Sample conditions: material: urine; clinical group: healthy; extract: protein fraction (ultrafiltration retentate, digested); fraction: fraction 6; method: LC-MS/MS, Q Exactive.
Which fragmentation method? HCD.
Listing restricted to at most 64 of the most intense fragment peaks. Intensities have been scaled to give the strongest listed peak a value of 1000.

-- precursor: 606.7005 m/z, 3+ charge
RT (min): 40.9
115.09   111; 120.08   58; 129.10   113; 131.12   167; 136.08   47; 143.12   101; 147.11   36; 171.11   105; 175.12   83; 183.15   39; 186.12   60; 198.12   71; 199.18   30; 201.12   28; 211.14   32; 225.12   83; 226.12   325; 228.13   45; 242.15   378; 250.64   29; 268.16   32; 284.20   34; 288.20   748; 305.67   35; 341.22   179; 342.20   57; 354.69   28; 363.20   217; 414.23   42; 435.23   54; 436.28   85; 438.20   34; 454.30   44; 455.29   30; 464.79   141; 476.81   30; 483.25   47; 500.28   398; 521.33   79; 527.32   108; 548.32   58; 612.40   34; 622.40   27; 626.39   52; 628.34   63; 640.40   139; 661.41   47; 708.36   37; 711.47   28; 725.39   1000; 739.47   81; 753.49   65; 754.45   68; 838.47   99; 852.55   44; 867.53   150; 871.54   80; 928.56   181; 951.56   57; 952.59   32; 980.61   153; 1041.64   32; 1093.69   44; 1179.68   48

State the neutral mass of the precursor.
Using (m/z − 1.00728) × 3, the mass is 1817.080 Da.

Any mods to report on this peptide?
Negative.

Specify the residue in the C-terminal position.
It is arginine (R).

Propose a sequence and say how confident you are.
LQVLGKDLLLPQPDLR 99%

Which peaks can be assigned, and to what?
- int LG-CO, 143.12
- int LG, 171.11
- y1+, 175.12
- int LP-CO, 183.15
- int GK, 186.12
- int PQ-CO, 198.12
- int LP, 211.14
- b2-NH3+, 225.12
- int PQ, 226.12
- int QV, 228.13
- b2+, 242.15
- y4++, 250.64
- y2+, 288.20
- y5-H2O++, 305.67
- b3+, 341.22
- y6-NH3++, 354.69
- y6++, 363.20
- int LGKD, 414.23
- int PQPD, 438.20
- b4+, 454.30
- int DLLL, 455.29
- y4-NH3+, 483.25
- y4+, 500.28
- b6-NH3+, 622.40
- y5+, 628.34
- y6-NH3+, 708.36
- y6+, 725.39
- b7+, 754.45
- y7+, 838.47
- b8+, 867.53
- y8+, 951.56
- b9+, 980.61
- b10+, 1093.69
- y10+, 1179.68

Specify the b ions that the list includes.
b2, b3, b4, b7, b8, b9 and b10.

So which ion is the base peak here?
It is y6+ at m/z 725.39: the last 6 residues (PQPDLR), charge 1+.